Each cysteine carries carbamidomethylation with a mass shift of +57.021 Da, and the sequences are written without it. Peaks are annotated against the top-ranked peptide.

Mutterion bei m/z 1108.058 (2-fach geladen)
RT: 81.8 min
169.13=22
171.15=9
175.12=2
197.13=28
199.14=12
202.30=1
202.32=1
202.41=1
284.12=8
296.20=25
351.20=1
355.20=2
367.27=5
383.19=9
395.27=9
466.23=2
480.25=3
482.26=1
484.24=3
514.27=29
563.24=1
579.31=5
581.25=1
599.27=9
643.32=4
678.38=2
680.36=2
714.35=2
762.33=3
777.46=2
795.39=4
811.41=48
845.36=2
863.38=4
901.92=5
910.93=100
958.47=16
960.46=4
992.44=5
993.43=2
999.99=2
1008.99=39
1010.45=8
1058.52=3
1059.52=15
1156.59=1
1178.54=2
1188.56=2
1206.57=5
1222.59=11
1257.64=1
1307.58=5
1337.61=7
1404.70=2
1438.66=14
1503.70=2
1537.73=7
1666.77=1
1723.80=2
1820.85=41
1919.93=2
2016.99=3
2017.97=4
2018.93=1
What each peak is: {"y_1": 175.12, "y_4": 514.27, "y_5": 643.32, "y_6": 714.35, "y_7": 811.41, "y_8": 958.47, "y_9": 1059.52, "y_10": 1222.59, "y_11": 1337.61, "y_12": 1438.66, "y_13": 1537.73, "y_14": 1666.77, "y_15": 1723.80, "y_16": 1820.85, "y_16^2": 910.93, "y_17": 1919.93, "y_17^2": 960.46, "y_18^2": 1008.99, "y_19^2": 1058.52, "b_2": 199.14, "b_3": 296.20, "b_4": 395.27, "b_7": 678.38, "b_11": 1156.59, "b_12": 1257.64, "b_13": 1404.70, "y_16-H2O^2": 901.92, "y_18-H2O^2": 999.99, "a_2": 171.15, "a_4": 367.27, "int. VP-CO": 169.13, "int. VP": 197.13, "int. PGE": 284.12, "int. PVPG": 351.20, "int. VPGE": 383.19, "int. PVPGE": 480.25, "int. PGEVT": 484.24, "int. PVPGEV": 579.31, "int. PGEVTD": 599.27}
Top candidate: VVPVPGEVTDYTFPAEPNQR
Chance of being right: 0.99
Modifications: none
Calculated monoisotopic mass: 2214.0957 Da
Matched intensity: 88%
Bonds covered: 17 of 19
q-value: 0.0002
Observed mass: 2214.101 Da
Residues whose order the peaks leave open: P17-Q19

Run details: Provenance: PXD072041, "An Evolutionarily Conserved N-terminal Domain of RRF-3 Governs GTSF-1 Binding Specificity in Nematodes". The study's record names Caenorhabditis briggsae and Pristionchus pacificus. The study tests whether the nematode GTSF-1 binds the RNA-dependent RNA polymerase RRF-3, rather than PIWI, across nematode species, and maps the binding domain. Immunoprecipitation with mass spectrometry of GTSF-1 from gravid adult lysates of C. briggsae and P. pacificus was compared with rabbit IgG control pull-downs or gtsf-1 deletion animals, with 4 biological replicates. The sample: material: whole animals (gravid adults); genotype: wild type; treatment: IgG control (rabbit IgG); time: adult; extract: immunoprecipitation. The protein sample was treated with trypsin for digestion. Measured on Q Exactive Plus (HCD).